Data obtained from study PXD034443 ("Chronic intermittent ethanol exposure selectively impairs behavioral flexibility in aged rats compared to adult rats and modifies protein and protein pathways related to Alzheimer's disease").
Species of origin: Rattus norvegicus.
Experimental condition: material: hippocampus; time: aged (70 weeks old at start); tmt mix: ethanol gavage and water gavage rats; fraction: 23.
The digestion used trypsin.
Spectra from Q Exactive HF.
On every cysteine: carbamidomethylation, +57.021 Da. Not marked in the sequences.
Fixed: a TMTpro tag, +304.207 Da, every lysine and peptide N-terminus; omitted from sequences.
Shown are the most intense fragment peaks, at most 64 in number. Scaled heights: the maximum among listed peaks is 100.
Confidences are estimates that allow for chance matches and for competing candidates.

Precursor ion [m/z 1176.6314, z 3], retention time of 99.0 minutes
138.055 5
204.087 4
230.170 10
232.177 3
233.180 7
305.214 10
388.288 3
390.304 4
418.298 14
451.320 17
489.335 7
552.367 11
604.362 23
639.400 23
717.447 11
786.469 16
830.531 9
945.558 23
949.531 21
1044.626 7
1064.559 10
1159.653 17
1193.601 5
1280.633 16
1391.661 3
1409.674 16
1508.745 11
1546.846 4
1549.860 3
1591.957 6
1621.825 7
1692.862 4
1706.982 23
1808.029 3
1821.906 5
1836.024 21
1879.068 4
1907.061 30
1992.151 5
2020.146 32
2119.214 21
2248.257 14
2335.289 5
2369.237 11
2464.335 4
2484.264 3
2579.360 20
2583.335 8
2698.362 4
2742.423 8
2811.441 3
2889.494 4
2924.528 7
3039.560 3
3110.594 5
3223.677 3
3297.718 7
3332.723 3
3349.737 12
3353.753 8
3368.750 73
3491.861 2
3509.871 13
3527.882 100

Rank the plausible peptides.
LADLLDVDKDEALVESEDYFSTK
Chance of being right: 99%
Runners-up: -

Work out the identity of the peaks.
305.214	tag ion
390.304	a1
418.298	b1
451.320	y1
489.335	b2
552.367	y2
604.362	b3
639.400	y3
717.447	b4
786.469	y4
830.531	b5
945.558	b6
949.531	y5
1044.626	b7
1064.559	y6
1159.653	b8
1193.601	y7
1280.633	y8
1391.661	y9-H2O
1409.674	y9
1508.745	y10
1591.957	b9
1621.825	y11
1692.862	y12
1706.982	b10
1808.029	a11
1821.906	y13
1836.024	b11
1879.068	a12
1907.061	b12
1992.151	a13
2020.146	b13
2119.214	b14
2248.257	b15
2335.289	b16
2369.237	y15
2464.335	b17
2484.264	y16
2579.360	b18
2583.335	y17
2698.362	y18
2742.423	b19
2811.441	y19
2889.494	b20
2924.528	y20
3039.560	y21
3110.594	y22
3527.882	precursor